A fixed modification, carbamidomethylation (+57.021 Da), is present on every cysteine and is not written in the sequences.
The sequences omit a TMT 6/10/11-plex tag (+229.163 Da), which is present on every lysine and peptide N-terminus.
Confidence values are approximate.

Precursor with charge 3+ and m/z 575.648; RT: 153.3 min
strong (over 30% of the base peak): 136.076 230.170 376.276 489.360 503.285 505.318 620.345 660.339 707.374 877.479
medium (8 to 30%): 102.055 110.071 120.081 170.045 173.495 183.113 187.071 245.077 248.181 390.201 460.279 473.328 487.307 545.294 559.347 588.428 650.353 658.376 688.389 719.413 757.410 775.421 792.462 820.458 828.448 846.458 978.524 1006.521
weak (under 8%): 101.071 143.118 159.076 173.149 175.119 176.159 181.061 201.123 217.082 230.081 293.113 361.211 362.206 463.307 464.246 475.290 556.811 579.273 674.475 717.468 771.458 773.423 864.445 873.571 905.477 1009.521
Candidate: CLFGLGEVDEK
Chance of being right: 0.99
Modifications: only the fixed ones
Calculated monoisotopic mass: 1723.9221 Da
Fragment ions: 376.28: y(1); 505.32: y(2); 620.35: y(3); 719.41: y(4); 905.48: y(6); 390.20: b(1); 503.29: b(2); 650.35: b(3); 707.37: b(4); 820.46: b(5); 877.48: b(6); 1006.52: b(7); 487.31: y(2)-H2O; 362.21: a(1); 475.29: a(2); 792.46: a(5); 978.52: a(7); 159.08: internal GE-CO; 187.07: internal GE; 217.08: internal DE-CO; 245.08: internal DE; 102.06: immonium E; 120.08: immonium F; 230.17: tag ion

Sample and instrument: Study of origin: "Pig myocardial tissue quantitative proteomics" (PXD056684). The sample originates from Sus scrofa domesticus. The sample: strain: Large White; material: myocardial tissue. The sample was digested using trypsin. Recorded with HCD fragmentation (instrument: Orbitrap Fusion).